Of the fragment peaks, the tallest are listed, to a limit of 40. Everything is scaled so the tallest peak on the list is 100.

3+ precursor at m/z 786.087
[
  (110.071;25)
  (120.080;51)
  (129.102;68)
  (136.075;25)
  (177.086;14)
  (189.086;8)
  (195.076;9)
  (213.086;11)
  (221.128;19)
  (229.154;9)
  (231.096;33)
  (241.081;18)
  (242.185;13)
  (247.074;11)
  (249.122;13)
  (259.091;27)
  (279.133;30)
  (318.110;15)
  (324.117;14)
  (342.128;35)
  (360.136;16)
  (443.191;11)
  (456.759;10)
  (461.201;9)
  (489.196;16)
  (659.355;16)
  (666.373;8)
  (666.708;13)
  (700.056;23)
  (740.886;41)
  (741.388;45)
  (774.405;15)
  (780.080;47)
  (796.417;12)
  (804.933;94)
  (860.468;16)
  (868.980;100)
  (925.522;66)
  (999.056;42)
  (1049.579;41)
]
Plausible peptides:
* EETFLKKYLYEIARRHPY - 0.99
Modified residues: none
Theoretical neutral mass: 2355.2376 Da
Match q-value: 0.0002
Order not fixed by the main ion series: L9-E11, I12-H16, P17-Y18
Fragment assignments: {"y2": 279.133, "y7²⁺": 456.759, "y10²⁺": 659.355, "y11²⁺": 740.886, "y12²⁺": 804.933, "y13²⁺": 868.980, "y14²⁺": 925.522, "y15²⁺": 999.056, "y15³⁺": 666.373, "y16²⁺": 1049.579, "y16³⁺": 700.056, "b2": 259.091, "b3": 360.136, "y12-NH3²⁺": 796.417, "y13-NH3²⁺": 860.468, "b2-H2O": 241.081, "b3-H2O": 342.128, "b4-H2O": 489.196, "a2": 231.096, "precursor-H2O³⁺": 780.080, "internal-TF-CO": 221.128, "internal-LK": 242.185, "internal-TF": 249.122, "imm(H)": 110.071, "imm(F)": 120.080, "imm(Y)": 136.075, "y15³⁺+i": 666.708, "y11²⁺+i": 741.388}

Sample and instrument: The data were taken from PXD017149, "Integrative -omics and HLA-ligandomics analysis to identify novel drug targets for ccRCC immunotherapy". The origin of the sample is Homo sapiens. Sample conditions: material: tumor tissue; clinical group: clear cell renal cell carcinoma; extract: HLA class II peptides (Tü39 and L243 immunoprecipitation). Protease digestion: not performed. Instrument: LTQ Orbitrap; fragmentation: HCD.